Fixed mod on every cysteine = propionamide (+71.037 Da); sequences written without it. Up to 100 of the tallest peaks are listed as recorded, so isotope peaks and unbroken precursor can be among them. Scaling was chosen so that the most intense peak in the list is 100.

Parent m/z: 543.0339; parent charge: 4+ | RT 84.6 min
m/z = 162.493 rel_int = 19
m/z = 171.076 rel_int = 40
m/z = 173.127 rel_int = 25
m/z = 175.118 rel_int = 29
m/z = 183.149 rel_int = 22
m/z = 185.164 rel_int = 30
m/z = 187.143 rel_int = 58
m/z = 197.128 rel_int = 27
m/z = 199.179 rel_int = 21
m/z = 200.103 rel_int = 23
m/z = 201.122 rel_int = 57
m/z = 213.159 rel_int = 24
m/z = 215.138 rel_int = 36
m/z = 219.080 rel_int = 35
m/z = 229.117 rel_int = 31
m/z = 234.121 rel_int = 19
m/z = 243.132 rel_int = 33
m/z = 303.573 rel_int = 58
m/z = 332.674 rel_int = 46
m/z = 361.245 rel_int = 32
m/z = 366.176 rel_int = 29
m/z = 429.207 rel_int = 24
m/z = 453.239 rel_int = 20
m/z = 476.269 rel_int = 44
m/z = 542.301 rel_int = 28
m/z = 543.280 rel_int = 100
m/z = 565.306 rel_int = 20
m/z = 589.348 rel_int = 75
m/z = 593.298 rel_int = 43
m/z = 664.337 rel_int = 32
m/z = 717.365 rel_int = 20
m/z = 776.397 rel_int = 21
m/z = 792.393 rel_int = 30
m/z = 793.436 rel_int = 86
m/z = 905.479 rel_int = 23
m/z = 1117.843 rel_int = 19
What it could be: {"LHDINAQLVEDQGFLDTLK": "99%"}
Mods: none; Theoretical neutral mass: 2168.1113 Da; Error: -2.2 ppm; From protein: AP complex subunit beta (AP1B1, A0AAA9T8P4); Organism: Bos taurus; Residues the ladder does not order: L1-D3, I4-N5, V9-Q12, T17-K19
Fragment ions:
m/z 185.164: internal LV-28
m/z 187.143: internal TL-28
m/z 197.128: internal TL-18
m/z 200.103: internal AQ
m/z 201.122: internal DI-28
m/z 213.159: internal LV
m/z 215.138: internal TL
m/z 229.117: internal DI
m/z 332.674: b6^2
m/z 361.245: y3
m/z 366.176: b3
m/z 453.239: b8^2
m/z 476.269: y4
m/z 565.306: a5
m/z 589.348: y5
m/z 593.298: b5
m/z 664.337: b6
m/z 717.365: b13^2
m/z 792.393: b7
m/z 793.436: y7
m/z 905.479: b8

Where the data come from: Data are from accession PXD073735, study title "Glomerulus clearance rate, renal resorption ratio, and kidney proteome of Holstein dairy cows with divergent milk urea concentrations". Sample species: Bos taurus. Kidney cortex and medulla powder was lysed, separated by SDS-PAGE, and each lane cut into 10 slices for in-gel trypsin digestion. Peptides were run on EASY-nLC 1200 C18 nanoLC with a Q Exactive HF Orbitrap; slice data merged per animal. Sample conditions: strain: German Holstein; material: kidney cortex and medulla; medium: total mixed ration, 15% crude protein. Enzyme used for proteolysis: trypsin. Spectra were acquired on Q Exactive HF.